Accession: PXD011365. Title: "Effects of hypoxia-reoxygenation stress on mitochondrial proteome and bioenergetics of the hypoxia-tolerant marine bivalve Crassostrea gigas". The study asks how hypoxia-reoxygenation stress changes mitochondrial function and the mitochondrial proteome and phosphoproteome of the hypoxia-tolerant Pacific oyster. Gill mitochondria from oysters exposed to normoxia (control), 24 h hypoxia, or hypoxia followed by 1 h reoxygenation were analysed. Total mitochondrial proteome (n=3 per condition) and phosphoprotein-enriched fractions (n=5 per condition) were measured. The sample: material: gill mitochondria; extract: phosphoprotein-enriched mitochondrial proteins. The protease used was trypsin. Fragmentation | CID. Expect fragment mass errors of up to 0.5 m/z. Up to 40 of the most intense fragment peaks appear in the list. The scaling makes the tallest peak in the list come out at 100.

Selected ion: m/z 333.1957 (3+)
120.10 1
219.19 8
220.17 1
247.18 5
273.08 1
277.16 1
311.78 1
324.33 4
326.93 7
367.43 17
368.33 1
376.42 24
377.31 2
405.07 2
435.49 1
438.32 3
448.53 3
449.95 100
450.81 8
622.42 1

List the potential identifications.
VFELAYKK
Match confidence: firm

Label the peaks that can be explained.
438.32 [y3] | 622.42 [y5] | 449.95 [y7^2+] | 247.18 [b2] | 367.43 [y6-H2O^2+] | 219.19 [a2] | 376.42 [y6^2+ or b3]